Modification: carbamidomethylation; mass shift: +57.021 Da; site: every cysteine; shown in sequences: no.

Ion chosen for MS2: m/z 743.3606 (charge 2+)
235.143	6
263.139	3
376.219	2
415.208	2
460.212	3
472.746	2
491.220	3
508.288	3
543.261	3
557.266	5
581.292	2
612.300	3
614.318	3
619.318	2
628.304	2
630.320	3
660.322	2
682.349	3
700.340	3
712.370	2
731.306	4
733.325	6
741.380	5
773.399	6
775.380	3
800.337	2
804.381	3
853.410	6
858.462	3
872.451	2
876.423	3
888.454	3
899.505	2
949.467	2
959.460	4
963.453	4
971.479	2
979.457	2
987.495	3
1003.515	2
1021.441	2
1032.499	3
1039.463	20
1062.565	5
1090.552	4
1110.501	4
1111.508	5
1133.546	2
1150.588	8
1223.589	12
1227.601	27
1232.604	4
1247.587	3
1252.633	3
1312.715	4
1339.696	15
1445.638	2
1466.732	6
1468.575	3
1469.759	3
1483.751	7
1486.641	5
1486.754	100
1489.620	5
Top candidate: YVLAGEGNKAFTSE, near certain
Mods: none
Molecular formula: C66H100N16O23
Theoretical neutral mass: 1484.7147 Da
Error: -5.4 ppm
Intensity explained: 21%
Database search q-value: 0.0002
From protein: Enolase (eno, P0A6Q1)
Taxon: Escherichia coli
Measured neutral mass: 1484.707 Da
Order not shown by the fragments: Y1-V2, G5-E6, G7-N8, K9-A10, T12-E14
Ion assignments: y10 = 1039.463, y12 = 1223.589, b11 = 1150.588, y8 = 853.410, a2 = 235.143, y11 isotope = 1111.508, y11 = 1110.501, b8 = 804.381, b2 = 263.139, y6 = 682.349, y12 2+ = 612.300, b3 = 376.219, b11-NH3 = 1133.546, b10 = 1003.515, y10-H2O = 1021.441

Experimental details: Species in the dataset: Saccharomyces cerevisiae and Escherichia coli str. K-12 substr. W3110. Protease for the digest: trypsin. The mass spectrometer used for acquisition was Bruker Daltonics timsTOF series.